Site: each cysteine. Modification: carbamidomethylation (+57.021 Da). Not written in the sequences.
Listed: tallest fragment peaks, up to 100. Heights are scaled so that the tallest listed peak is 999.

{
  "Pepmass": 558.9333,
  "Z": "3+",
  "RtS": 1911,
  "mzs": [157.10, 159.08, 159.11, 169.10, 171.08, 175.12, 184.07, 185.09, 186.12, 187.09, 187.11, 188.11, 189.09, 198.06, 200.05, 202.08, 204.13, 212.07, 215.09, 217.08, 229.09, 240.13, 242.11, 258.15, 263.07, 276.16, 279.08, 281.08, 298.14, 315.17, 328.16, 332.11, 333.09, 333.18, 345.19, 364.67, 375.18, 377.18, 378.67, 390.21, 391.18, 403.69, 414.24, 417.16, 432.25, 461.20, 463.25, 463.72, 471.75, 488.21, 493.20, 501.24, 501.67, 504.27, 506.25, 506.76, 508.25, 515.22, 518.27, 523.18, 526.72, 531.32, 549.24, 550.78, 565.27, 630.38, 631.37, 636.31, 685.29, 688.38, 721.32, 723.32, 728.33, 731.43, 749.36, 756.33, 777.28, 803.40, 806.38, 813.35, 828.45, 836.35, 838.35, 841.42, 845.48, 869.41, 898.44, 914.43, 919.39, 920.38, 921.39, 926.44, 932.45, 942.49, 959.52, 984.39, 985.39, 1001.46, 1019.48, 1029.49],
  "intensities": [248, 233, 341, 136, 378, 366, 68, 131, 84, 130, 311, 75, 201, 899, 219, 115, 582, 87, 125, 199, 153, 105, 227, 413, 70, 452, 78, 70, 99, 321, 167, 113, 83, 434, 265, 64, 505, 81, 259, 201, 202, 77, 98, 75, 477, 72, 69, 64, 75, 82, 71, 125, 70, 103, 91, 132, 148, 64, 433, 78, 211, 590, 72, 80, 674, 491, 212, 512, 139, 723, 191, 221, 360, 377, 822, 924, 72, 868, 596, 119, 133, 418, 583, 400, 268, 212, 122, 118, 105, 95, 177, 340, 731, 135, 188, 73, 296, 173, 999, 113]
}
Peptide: GDRGEP[Oxidation]GAIGP[Oxidation]AGYP[Oxidation]GR [75%]
Observed mass: 1673.778 Da
Assigned peaks: b8 (756.33); y7 (749.36); y5 (565.27); y8 (806.38); y6 (636.31); y7++ (375.18); a9 (841.42); y1 (175.12); a8 (728.33); b10 (926.44); y3 (345.19); b8++ (378.67); int(P[Oxidation]GA) (242.11); b9 (869.41); y3-NH3 (328.16); y4 (508.25); b7 (685.29); a10 (898.44); y8++ (403.69); b10++ (463.72); b5 (515.22)

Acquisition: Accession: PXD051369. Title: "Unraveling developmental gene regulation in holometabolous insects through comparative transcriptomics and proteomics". The sample was prepared from Bombyx mori. The peptides come from proteins digested with trypsin. Note that the data were acquired on Orbitrap Exploris 480 with HCD fragmentation.